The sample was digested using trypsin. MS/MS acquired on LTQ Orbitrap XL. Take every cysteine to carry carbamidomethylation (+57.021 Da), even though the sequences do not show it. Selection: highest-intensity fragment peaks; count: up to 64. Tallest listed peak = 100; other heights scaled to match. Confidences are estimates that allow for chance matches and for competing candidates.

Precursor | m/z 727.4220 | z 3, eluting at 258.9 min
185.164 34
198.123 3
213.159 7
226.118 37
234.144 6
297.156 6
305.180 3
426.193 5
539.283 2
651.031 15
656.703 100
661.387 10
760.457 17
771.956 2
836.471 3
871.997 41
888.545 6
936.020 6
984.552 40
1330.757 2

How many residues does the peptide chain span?
It has 21 residues.

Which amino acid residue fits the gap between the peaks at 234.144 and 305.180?
Observed difference: 71.036. Matching residue: alanine (A). Residue mass: 71.037.

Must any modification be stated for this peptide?
Nope.

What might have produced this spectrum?
#1 IVPQAELVEEALKVAATIASK (very high, 99%)

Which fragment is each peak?
* 185.164 = a2
* 198.123 = int. PQ-CO
* 213.159 = b2
* 226.118 = int. PQ
* 234.144 = y2
* 297.156 = int. PQA
* 305.180 = y3
* 539.283 = int. PQAEL
* 656.703 = y19+++
* 661.387 = y7
* 760.457 = y8
* 771.956 = y15++
* 836.471 = y16++
* 871.997 = y17++
* 888.545 = y9
* 936.020 = y18++
* 984.552 = y19++
* 1330.757 = y13